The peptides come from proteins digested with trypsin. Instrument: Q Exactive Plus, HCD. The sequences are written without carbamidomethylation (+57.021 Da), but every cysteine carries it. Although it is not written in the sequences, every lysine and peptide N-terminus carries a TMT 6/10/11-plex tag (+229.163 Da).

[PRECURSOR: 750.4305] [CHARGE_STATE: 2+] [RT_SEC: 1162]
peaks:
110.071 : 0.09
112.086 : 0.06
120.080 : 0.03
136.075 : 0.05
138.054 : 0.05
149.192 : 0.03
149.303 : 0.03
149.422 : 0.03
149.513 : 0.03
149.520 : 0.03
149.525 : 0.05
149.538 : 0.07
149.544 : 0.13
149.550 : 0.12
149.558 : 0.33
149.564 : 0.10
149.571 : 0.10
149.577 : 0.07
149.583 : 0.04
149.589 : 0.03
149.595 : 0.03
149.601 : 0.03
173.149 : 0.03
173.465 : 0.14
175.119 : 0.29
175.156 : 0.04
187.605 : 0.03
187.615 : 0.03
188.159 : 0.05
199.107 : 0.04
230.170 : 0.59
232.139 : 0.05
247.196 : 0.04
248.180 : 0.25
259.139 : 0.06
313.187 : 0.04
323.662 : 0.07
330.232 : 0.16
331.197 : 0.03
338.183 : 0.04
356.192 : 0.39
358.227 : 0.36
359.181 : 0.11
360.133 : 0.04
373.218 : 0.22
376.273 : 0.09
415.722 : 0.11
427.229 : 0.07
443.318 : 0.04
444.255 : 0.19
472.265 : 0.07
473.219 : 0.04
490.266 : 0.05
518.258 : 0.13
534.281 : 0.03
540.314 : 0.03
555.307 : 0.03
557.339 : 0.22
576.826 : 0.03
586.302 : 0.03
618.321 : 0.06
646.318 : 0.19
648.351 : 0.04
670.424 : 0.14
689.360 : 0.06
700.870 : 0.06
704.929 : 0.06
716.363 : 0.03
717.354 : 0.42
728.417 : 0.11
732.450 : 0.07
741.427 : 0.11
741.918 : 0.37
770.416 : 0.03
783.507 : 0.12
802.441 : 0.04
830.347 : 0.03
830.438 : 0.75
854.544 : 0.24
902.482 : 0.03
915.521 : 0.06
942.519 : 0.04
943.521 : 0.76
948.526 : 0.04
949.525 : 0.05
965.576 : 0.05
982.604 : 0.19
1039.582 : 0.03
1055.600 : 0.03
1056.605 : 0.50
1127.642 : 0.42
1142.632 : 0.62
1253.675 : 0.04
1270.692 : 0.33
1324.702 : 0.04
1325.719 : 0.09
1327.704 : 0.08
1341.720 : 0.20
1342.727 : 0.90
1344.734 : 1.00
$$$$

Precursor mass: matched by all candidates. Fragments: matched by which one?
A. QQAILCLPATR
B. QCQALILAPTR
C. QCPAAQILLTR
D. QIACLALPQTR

B - QCQALILAPTR.

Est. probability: 99%
Fragment matches:
mz,ion
175.119,y1+
373.218,y3+
444.255,y4+
557.339,y5+
670.424,y6+
783.507,y7+
854.544,y8+
982.604,y9+
1142.632,y10+
358.227,b1+
518.258,b2+
646.318,b3+
717.354,b4+
830.438,b5+
943.521,b6+
1056.605,b7+
1127.642,b8+
259.139,y2-NH3+
356.192,y3-NH3+
427.229,y4-NH3+
540.314,y5-NH3+
965.576,y9-NH3+
1039.582,b7-NH3+
330.232,a1+
490.266,a2+
618.321,a3+
689.360,a4+
802.441,a5+
915.521,a6+
741.427,precursor-H2O++
741.918,precursor-NH3++
199.107,internal-PT
313.187,internal-QAL
360.133,internal-CQA
473.219,internal-CQAL
112.086,Imm-R-NH3
230.170,whole tag